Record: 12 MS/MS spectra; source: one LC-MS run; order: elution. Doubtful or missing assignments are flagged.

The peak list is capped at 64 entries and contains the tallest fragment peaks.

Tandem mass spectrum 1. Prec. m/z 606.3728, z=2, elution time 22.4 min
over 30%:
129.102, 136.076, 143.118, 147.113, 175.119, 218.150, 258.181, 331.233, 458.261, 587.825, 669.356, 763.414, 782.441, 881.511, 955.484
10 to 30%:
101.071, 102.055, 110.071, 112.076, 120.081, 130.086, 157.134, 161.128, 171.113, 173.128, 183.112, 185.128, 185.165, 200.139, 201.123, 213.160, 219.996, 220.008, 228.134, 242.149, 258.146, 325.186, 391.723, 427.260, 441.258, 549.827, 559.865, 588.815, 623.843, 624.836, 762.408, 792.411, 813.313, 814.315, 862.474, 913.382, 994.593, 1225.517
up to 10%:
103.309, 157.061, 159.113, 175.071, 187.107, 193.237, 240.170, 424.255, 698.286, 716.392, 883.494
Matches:
1. LSK(+14.02)DPNIVIAK, 0.75
2. LSKD(+14.02)PNIVIAK, 0.15
Assigned peaks, taking the likeliest candidate:
147.113  y1
218.150  y2
331.233  y3
549.827  y10++
201.123  b2
458.261  b4
669.356  b6
782.441  b7
391.723  b7++
881.511  b8
441.258  b8++
994.593  b9
129.102  y1-H2O
130.086  y1-NH3
200.139  y2-H2O
183.112  b2-H2O
173.128  a2
325.186  int PNI
424.255  int PNIV

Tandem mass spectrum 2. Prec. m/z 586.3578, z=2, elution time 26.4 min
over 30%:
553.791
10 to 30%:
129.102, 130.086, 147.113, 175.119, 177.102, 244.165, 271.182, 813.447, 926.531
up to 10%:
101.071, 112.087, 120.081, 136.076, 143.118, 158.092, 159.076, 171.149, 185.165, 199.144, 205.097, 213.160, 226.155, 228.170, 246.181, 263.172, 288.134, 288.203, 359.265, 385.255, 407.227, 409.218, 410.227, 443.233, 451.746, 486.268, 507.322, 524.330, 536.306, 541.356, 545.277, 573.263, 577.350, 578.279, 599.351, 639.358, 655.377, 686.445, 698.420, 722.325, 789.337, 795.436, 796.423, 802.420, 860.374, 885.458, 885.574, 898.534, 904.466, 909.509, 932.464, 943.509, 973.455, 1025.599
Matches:
1. GTQGK(+14.02)IVDLVK, 0.90
Calculated mass: 1170.6972 Da
Explained intensity: 37%
Assigned peaks:
147.113  y1
246.181  y2
359.265  y3
686.445  y6
885.574  y8
507.322  y9++
159.076  b2
486.268  b5
599.351  b6
698.420  b7
813.447  b8
407.227  b8++
926.531  b9
1025.599  b10
129.102  y1-H2O
130.086  y1-NH3
228.170  y2-H2O
795.436  b8-H2O
796.423  b8-NH3
909.509  b9-NH3
898.534  a9
577.350  precursor-H2O++
101.071  immonium Q

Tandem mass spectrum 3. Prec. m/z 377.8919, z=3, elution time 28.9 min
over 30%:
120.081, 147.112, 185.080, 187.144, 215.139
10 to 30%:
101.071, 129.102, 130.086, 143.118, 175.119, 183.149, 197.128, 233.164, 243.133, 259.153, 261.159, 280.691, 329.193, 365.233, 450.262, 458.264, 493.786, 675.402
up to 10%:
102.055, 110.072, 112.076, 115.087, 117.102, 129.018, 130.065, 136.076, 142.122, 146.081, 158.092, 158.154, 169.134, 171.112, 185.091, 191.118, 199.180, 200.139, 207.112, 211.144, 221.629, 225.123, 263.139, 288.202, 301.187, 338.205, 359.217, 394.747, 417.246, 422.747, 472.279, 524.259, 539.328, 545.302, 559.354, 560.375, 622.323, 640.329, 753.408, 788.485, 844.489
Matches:
1. TIELDGK(+14.02)TIK, 0.85
Calculated mass: 1130.6547 Da
Explained intensity: 40%
Assigned peaks:
147.112  y1
560.375  y5
280.691  y5++
675.402  y6
338.205  y6++
788.485  y7
394.747  y7++
215.139  b2
129.102  y1-H2O
130.086  y1-NH3
450.262  y8-H2O++
197.128  b2-H2O
753.408  b7-H2O
187.144  a2
301.187  int GK(+14.02)T
102.055  immonium E

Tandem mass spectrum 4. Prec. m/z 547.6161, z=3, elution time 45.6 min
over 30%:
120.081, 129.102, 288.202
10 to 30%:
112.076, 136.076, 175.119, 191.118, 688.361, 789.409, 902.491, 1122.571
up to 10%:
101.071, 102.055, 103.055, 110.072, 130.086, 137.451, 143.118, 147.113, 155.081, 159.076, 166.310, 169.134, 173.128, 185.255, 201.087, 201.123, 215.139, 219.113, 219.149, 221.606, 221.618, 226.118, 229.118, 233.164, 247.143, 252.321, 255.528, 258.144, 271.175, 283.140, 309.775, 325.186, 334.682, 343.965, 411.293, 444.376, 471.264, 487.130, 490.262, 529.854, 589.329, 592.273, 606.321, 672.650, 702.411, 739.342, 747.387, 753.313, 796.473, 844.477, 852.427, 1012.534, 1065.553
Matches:
1. FAGDKGYLTK(+27.99)EDLR, 0.85
Calculated mass: 1639.8206 Da
Explained intensity: 58%
Assigned peaks:
175.119  y1
288.202  y2
688.361  y5
789.409  y6
902.491  y7
1065.553  y8
1122.571  y9
747.387  y13++
219.113  b2
739.342  b7
852.427  b8
271.175  y2-NH3
191.118  a2
201.123  int DL-CO
215.139  int LT
229.118  int DL
258.144  int TK(+27.99)
102.055  immonium E
120.081  immonium F
136.076  immonium Y

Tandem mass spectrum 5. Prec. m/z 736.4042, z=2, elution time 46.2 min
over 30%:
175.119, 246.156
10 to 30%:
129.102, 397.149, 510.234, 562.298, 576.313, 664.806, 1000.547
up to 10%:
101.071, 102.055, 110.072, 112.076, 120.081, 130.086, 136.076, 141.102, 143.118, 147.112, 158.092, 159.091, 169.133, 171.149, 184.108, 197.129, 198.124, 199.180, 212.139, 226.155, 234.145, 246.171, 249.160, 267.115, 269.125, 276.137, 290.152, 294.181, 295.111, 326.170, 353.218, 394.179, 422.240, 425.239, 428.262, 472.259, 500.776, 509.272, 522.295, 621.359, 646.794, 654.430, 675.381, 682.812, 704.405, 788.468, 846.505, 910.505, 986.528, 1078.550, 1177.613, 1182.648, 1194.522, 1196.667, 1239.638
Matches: no reliable match

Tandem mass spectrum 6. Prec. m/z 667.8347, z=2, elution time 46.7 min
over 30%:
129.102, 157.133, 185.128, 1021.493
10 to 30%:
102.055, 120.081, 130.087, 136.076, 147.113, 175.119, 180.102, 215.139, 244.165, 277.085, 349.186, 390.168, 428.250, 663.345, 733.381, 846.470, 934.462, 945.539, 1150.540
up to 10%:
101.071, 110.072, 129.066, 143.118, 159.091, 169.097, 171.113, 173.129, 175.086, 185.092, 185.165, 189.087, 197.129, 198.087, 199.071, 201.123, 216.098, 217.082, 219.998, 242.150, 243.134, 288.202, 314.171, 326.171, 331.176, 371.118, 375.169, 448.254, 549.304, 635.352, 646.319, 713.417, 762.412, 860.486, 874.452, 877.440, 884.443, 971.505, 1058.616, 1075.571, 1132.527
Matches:
1. ALESGDVNTVW(+15.99)K, 0.90
Calculated mass: 1333.6514 Da
Explained intensity: 57%
Assigned peaks:
147.113  y1
349.186  y2
448.254  y3
549.304  y4
663.345  y5
762.412  y6
877.440  y7
934.462  y8
1021.493  y9
1150.540  y10
185.128  b2
314.171  b3
129.102  y1-H2O
130.087  y1-NH3
331.176  y2-H2O
646.319  y5-NH3
1132.527  y10-H2O
157.133  a2
173.129  int TV-CO
189.087  int ES-CO
198.087  int NT-H2O
199.071  int ES-H2O
201.123  int TV
215.139  int LE-CO
216.098  int NT
217.082  int ES
243.134  int LE
102.055  immonium E
159.091  immonium W

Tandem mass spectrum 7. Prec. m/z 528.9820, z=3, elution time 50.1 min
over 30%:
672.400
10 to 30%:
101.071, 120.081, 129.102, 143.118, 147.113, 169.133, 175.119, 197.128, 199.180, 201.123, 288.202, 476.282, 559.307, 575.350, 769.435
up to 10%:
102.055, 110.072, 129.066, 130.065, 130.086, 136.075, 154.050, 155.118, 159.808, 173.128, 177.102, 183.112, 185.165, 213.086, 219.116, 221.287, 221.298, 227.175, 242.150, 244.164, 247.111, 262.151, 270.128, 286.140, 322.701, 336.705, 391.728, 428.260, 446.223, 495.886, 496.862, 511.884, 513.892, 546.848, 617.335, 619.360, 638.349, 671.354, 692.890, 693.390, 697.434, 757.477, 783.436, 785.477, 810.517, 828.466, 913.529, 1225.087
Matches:
1. SSK(+14.02)ELLLQPVTISR, 0.65
2. SSKE(+14.02)LLLQPVTISR, 0.20
Assigned peaks, taking the likeliest candidate:
175.119  y1
262.151  y2
476.282  y4
575.350  y5
446.223  b4
559.307  b5
672.400  b6
336.705  b6++
785.477  b7
913.529  b8
783.436  y7-NH3
391.728  y7-H2O++
757.477  a7
101.071  immonium Q
102.055  immonium E

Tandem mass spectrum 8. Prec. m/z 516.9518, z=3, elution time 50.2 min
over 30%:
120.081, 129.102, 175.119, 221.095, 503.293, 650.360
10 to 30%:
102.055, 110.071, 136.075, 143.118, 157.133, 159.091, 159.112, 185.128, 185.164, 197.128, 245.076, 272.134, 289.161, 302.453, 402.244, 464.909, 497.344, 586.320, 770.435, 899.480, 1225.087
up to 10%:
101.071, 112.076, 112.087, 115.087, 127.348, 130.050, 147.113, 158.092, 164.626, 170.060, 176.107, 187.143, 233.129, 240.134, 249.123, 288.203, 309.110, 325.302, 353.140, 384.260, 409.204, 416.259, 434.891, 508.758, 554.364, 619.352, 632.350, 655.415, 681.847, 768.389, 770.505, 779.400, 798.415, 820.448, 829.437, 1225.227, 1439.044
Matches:
1. ALK(+14.02)GIGTDEFTLNR, 0.85
Calculated mass: 1547.8308 Da
Explained intensity: 54%
Assigned peaks:
175.119  y1
289.161  y2
402.244  y3
503.293  y4
650.360  y5
779.400  y6
185.128  b2
384.260  b4
497.344  b5
554.364  b6
655.415  b7
770.435  b8
899.480  b9
158.092  y1-NH3
272.134  y2-NH3
632.350  y5-H2O
157.133  a2
245.076  int DE
249.123  int FT
102.055  immonium E
112.087  immonium R-NH3
120.081  immonium F

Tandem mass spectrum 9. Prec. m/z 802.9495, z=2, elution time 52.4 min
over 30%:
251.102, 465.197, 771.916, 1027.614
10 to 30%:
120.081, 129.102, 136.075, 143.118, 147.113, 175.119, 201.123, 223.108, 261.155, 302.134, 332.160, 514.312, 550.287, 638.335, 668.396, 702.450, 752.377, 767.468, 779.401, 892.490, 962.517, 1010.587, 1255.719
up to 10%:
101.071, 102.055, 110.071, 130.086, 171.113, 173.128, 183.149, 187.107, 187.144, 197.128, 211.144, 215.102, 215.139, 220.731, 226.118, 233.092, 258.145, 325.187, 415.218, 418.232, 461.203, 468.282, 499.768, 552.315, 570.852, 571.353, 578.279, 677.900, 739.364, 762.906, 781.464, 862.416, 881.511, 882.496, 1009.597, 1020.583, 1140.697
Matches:
1. YSVDIPLDK(+14.02)TVVNK, 0.85
Calculated mass: 1603.8821 Da
Explained intensity: 60%
Assigned peaks:
147.113  y1
261.155  y2
702.450  y6
1027.614  y9
514.312  y9++
1140.697  y10
570.852  y10++
1255.719  y11
677.900  y12++
251.102  b2
465.197  b4
578.279  b5
129.102  y1-H2O
130.086  y1-NH3
1009.597  y9-H2O
1010.587  y9-NH3
233.092  b2-H2O
332.160  b3-H2O
223.108  a2
550.287  a5
173.128  int TV-CO
183.149  int IP-CO
187.107  int SV
201.123  int TV
211.144  int IP
215.102  int VD
258.145  int DK(+14.02)
302.134  int SVD
415.218  int SVDI
468.282  int PLDK(+14.02)
668.396  int PLDK(+14.02)TV
136.075  immonium Y
571.353  y10++ M+1

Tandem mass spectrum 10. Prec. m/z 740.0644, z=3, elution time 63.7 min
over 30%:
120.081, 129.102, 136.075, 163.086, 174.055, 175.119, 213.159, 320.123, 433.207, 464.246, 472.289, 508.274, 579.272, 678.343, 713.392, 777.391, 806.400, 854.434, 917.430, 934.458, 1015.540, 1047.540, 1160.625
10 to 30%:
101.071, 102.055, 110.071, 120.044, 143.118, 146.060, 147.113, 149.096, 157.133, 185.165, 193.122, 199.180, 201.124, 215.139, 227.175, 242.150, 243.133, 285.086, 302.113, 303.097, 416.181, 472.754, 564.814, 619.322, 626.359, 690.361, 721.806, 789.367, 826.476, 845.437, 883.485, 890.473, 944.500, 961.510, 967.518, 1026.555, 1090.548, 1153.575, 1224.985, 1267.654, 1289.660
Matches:
1. ESLAK(+14.02)SSQVAIEALSAM(+15.99)PTVR, 0.65
2. E(+14.02)SLAKSSQVAIEALSAM(+15.99)PTVR, 0.15
Assigned peaks, taking the likeliest candidate:
175.119  y1
472.289  y4
619.322  y5
690.361  y6
777.391  y7
890.473  y8
961.510  y9
1090.548  y10
845.437  b8
944.500  b9
472.754  b9++
1015.540  b10
508.274  b10++
564.814  b11++
626.359  y6-CH4SO
713.392  y7-CH4SO
826.476  y8-CH4SO
1026.555  y10-CH4SO
464.246  b9-NH3++
102.055  a1
101.071  immonium Q

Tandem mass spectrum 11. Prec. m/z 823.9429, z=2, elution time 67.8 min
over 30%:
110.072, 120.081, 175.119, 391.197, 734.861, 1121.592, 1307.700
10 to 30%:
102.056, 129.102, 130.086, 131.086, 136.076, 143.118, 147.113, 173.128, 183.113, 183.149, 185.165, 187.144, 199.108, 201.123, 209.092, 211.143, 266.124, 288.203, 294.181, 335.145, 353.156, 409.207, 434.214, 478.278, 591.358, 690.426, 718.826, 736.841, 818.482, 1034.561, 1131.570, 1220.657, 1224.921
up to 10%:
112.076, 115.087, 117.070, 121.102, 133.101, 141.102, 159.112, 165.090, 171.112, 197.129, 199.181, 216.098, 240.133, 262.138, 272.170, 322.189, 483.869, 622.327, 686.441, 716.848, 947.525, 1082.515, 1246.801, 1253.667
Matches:
1. EPISVSSEQVLK(+27.99)FR, 0.90
Calculated mass: 1645.8675 Da
Explained intensity: 37%
Assigned peaks:
175.119  y1
322.189  y2
478.278  y3
591.358  y4
690.426  y5
818.482  y6
947.525  y7
1034.561  y8
1121.592  y9
1220.657  y10
1307.700  y11
209.092  b2-H2O
409.207  b4-H2O
102.056  a1
199.108  a2
120.081  immonium F

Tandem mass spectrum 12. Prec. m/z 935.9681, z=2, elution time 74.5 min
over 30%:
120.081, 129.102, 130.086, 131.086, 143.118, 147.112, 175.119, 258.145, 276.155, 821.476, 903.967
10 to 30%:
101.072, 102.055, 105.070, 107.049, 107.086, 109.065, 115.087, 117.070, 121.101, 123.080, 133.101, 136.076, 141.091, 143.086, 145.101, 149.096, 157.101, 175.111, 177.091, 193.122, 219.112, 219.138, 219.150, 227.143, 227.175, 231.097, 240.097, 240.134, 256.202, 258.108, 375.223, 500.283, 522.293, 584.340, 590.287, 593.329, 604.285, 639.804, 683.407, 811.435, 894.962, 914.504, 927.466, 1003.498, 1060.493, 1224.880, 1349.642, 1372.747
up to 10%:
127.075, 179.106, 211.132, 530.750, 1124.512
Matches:
1. EQLK(+14.02)AVM(+15.99)DDFAAFVEK, 0.85
Calculated mass: 1869.9183 Da
Explained intensity: 50%
Assigned peaks:
147.112  y1
276.155  y2
375.223  y3
522.293  y4
593.329  y5
811.435  y7
258.108  b2
584.340  b5
683.407  b6
1060.493  b9
530.750  b9++
604.285  b10++
639.804  b11++
1349.642  b12
129.102  y1-H2O
130.086  y1-NH3
258.145  y2-H2O
240.097  b2-H2O
102.055  a1
903.967  precursor-CH4SO++
219.112  int FA
256.202  int LK(+14.02)
101.072  immonium Q
120.081  immonium F

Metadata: This sample is of Homo sapiens origin. Experimental condition: material: lung tissue, laser capture microdissected; clinical group: non-fibrotic control. The proteins had been digested by trypsin. Data were collected with HCD fragmentation on Q Exactive HF.